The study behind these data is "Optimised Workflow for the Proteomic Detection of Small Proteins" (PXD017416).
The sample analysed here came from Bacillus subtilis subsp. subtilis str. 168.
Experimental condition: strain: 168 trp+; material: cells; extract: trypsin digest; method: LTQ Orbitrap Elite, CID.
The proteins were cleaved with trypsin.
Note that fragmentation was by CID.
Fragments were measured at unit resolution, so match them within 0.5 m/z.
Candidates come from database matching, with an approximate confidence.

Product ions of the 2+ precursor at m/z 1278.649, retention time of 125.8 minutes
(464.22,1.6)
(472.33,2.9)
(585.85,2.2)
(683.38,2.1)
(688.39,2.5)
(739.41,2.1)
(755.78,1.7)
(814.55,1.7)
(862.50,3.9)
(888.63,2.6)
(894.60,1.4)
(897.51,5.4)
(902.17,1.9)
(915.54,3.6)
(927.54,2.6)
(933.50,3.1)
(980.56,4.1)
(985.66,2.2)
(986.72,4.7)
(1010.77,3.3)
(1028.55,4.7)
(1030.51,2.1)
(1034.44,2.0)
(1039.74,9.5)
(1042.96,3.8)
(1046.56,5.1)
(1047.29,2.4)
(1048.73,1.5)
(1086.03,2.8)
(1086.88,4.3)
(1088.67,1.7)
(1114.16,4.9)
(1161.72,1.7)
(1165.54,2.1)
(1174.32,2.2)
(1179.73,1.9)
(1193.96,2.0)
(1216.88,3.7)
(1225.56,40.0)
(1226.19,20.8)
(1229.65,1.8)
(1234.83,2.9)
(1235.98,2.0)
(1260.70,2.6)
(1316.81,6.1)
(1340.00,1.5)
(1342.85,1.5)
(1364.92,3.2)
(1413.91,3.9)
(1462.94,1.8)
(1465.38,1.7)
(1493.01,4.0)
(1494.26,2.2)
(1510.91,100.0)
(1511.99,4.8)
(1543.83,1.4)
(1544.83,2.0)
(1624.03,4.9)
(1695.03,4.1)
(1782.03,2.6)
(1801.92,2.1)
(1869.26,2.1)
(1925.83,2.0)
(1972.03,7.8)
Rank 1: TLDWATSSAIPPHYNFAVLPEVK
Estimated probability: 90%
Modifications: none | Bond coverage: 13 of 22 | Source protein: Quinol oxidase subunit 1 (qoxB, P34956) | Position in protein: 534-556 | Taxon: Bacillus subtilis | Observed mass: 2555.283 Da | Stretches of unproven order: T1-D3, W4-A5, Y14-F16, A17-V18, P20-K23
Ion assignments:
1510.91 → y13
1972.03 → b18
1316.81 → y11
1046.56 → b10
1114.16 → y20++
1624.03 → y14
1511.99 → y13 iso1
1028.55 → b10-H2O
1695.03 → y15
1493.01 → y13-H2O
862.50 → b8
1413.91 → y12
915.54 → b9-H2O
933.50 → b9
472.33 → y4
1782.03 → y16
688.39 → b6
985.66 → y18++
1801.92 → b16
1179.73 → y10
1161.72 → y10-H2O